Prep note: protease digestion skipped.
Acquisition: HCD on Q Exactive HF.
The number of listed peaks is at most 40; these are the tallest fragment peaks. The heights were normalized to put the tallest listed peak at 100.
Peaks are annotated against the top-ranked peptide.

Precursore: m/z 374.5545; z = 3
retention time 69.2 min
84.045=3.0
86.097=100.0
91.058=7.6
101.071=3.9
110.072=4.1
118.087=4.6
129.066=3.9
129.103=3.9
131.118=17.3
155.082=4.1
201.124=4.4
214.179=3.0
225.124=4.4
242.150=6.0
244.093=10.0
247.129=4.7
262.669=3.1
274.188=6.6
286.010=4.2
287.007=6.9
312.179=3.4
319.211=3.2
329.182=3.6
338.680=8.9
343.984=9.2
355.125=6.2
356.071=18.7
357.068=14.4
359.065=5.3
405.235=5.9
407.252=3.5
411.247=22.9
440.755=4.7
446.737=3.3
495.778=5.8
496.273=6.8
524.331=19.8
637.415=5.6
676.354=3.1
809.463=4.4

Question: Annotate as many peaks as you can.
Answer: 118.087 -> y1 +V; 274.188 -> y2 +R; 411.247 -> y3 +H; 524.331 -> y4 +L; 262.669 -> y4++; 637.415 -> y5 +I; 319.211 -> y5++; 809.463 -> y7 +GD; 405.235 -> y7++; 440.755 -> y8++ +A; 242.150 -> b2 +LQ; 495.778 -> y9-H2O++; 496.273 -> y9-NH3++; 225.124 -> b2-NH3; 129.066 -> AG internal; 244.093 -> AGD internal; 407.252 -> LHR internal; 84.045 -> Q-NH3 immonium; 86.097 -> L/I immonium; 101.071 -> Q immonium; 110.072 -> H immonium

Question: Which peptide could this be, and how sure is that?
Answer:
1) LQAGDILHRV, almost certain, 99%

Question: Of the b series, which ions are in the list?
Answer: b2.

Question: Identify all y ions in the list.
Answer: y1, y2, y3, y4, y5, y7 and y8.

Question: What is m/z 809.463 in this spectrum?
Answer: Ion: y7. m/z: 809.463. Corresponds to the last 7 residues (GDILHRV), charge 1+.